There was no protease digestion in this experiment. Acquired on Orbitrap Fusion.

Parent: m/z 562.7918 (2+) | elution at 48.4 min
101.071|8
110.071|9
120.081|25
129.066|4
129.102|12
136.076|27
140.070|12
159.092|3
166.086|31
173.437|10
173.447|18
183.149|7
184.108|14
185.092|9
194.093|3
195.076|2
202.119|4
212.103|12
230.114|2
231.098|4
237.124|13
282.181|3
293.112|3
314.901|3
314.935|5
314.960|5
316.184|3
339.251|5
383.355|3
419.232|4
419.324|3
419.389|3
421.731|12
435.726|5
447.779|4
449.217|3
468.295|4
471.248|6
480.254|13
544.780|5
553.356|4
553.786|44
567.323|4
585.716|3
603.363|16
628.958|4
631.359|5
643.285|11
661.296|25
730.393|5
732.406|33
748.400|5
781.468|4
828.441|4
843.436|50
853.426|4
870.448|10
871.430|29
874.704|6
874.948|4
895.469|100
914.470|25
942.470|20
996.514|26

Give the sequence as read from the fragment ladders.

The precursor sits at m/z 562.7918 with charge 2+, so the neutral mass is 1123.569 Da.

With water plus a proton (19.018) as the starting point, the y ladder from the C-terminus reads:
y1 166.086: +147.068 = F
y2 237.124: +71.038 = A
y(n) 603.363: +366.239 = an unassigned stretch
y(n) 732.406: +129.043 = E
y(n) 895.469: +163.063 = Y
y(n) 996.514: +101.045 = T
Intact peptide (MH+) less the final y ion: 128.06 = Q

These steps get as far as QTYE[366.239]AF, leaving the gaps open.

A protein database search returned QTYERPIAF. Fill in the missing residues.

RPI accounts for the 366.239 gap (calc. 366.238).
Peptide mass: 1123.566 Da (calculated).

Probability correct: 0.99
Labelled peaks: a1+ 101.071, immonium F 120.081, immonium Y 136.076, y1+ 166.086, a2+ 202.119, b2-H2O+ 212.103, b2+ 230.114, y2+ 237.124, PIA internal 282.181, YE internal 293.112, b7-H2O++ 435.726, YER internal 449.217, b8-H2O++ 471.248, b8++ 480.254, prec-H2O++ 553.786, y5+ 603.363, b5-NH3+ 661.296, y6+ 732.406, b7-H2O+ 870.448, b7-NH3+ 871.430, y7+ 895.469, b8-NH3+ 942.470, y8+ 996.514